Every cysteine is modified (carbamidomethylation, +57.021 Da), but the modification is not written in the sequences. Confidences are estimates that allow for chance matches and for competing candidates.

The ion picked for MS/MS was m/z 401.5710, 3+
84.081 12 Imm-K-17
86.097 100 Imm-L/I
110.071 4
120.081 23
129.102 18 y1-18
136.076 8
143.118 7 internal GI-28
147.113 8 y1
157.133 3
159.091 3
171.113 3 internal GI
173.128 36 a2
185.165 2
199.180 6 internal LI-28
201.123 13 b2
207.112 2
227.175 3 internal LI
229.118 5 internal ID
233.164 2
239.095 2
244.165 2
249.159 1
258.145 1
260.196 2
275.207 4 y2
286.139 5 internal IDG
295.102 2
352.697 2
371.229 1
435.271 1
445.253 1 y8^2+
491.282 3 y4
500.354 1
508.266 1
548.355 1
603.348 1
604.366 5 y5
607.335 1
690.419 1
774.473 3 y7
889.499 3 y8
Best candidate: SLIDGILTDKK
Probability correct: 99%
Could also be: -
Monoisotopic mass: 1201.6918 Da
Explained intensity: 77%
Bond coverage: 7 of 10
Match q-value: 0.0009
Taxon: Bos taurus
Neutral mass: 1201.691 Da
Residues the ladder does not order: S1-L2, G5-I6, T8-D9

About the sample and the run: Proteins were subjected to digestion with trypsin. The instrument in this experiment was Q Exactive HF.